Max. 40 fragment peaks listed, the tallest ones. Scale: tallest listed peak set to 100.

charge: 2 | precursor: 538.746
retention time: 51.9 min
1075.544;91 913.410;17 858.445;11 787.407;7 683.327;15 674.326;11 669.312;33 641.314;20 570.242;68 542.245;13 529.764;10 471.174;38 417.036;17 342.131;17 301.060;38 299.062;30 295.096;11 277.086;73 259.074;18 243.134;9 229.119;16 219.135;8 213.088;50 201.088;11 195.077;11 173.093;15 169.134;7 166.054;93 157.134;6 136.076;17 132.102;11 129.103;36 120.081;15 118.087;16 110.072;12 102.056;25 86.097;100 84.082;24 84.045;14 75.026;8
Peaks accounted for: 166.054 y1 +M(ox); 295.096 y2 +E; 570.242 b5; 669.312 b6 +V; 277.086 y2-H2O; 913.410 y8-CH4SO; 169.134 a2; 542.245 a5; 641.314 a6; 342.131 internal PDE; 471.174 internal PDEE; 683.327 internal PDEEVI; 84.045 E-H2O immonium; 86.097 L/I immonium; 102.056 E immonium
Suggested sequence: VPDEEVIEM(ox) [0.90]
Mods: oxidation on M9; Intensity explained: 52%; Protein: 5'-nucleotidase domain-containing protein 3 (NT5DC3, Q86UY8); Residues: 180-188

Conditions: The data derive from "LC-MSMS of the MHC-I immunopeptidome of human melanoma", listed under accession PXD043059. The sample under study is from Homo sapiens. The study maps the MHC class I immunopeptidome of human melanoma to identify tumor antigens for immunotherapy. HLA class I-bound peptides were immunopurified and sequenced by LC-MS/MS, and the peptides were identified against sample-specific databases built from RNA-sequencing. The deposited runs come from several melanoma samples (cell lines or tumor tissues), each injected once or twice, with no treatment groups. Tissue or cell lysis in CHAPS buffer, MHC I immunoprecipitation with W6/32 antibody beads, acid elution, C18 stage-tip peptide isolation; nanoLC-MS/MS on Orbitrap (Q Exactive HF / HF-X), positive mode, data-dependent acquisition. Experimental condition: extract: MHC class I immunoprecipitated peptides. Prep note: protease digestion skipped.